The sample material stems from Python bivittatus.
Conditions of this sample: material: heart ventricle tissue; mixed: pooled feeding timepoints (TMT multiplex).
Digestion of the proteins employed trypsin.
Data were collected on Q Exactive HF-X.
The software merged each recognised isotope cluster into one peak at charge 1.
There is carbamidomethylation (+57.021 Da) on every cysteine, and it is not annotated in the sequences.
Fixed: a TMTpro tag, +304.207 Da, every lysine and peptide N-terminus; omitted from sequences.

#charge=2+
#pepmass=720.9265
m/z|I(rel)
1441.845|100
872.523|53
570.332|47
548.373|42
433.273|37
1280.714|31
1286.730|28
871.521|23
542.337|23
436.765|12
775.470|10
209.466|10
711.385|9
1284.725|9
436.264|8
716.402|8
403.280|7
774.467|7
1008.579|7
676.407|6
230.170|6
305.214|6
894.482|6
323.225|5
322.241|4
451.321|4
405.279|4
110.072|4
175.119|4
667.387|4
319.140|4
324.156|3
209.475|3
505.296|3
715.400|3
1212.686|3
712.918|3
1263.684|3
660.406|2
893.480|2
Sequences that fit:
  QHPPEPK	99%
PTMs: only the fixed ones
Formula: C53[13C]14H107N13[15N]4O17
Theoretical neutral mass: 1439.8382 Da
Precursor mass error: +0.2 ppm
Explained intensity: 40%
Backbone bonds with an ion: 5 of 6
Source protein: Junctophilin (JPH2, A0A9F2NV26)
Position in protein: 665-671
Protein's organism: Python bivittatus
Observed mass: 1439.838 Da
What each peak is: b(2) (570.332), y(2) (548.373), b(1) (433.273), y(5) (871.521), a(2) (542.337), y(5)^2 (436.264), y(4) (774.467), y(6) (1008.579), whole tag (305.214), y(1) (451.321), a(1) (405.279), imm(H) (110.072), b(3) (667.387), internal-PPE (324.156), b(5) (893.480)